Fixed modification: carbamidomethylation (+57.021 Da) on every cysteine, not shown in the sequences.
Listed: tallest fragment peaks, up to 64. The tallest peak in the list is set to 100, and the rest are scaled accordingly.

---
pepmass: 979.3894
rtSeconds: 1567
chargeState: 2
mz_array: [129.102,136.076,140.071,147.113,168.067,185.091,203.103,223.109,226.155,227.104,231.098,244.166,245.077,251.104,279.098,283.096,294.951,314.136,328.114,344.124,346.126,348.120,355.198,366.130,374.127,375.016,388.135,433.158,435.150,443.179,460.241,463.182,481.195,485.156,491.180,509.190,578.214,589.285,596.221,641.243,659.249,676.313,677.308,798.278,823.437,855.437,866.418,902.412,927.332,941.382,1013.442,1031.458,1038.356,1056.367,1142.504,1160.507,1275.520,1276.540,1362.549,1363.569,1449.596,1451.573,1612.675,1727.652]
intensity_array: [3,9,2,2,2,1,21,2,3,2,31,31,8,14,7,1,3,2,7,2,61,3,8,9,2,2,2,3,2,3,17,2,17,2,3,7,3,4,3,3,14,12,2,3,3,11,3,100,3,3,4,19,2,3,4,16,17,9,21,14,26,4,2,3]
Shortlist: {"TEDYSSDEQ[+0.9840]PESESEPK": "almost certain, 99%"}
Mods: deamidation on Q9 | Theoretical neutral mass: 1956.7596 Da | Cleavages seen: 13 of 16 | Species: Homo sapiens | Observed mass: 1956.764 Da
Assignments:
- 129.10: y1-H2O
- 136.08: Y immonium
- 147.11: y1
- 203.10: a2
- 223.11: int YS-CO
- 226.16: y2-H2O
- 227.10: int Q[+0.9840]P
- 231.10: b2
- 244.17: y2
- 245.08: int ED
- 251.10: int YS
- 279.10: int DY
- 314.14: int PES
- 328.11: b3-H2O
- 346.13: b3
- 348.12: int DYS-H2O
- 355.20: y3-H2O
- 366.13: int DYS
- 433.16: int ESES
- 443.18: int Q[+0.9840]PES
- 460.24: y4
- 481.20: a4
- 491.18: b4-H2O
- 509.19: b4
- 578.21: b5-H2O
- 589.29: y5
- 596.22: b5
- 659.25: int PESESE
- 676.31: y6
- 798.28: b7
- 902.41: y8
- 927.33: b8
- 1013.44: y9-H2O
- 1031.46: y9
- 1038.36: b9-H2O
- 1056.37: b9
- 1160.51: y10
- 1275.52: y11
- 1362.55: y12
- 1449.60: y13

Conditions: The material is from Homo sapiens. Digest: trypsin. Fragmentation: HCD.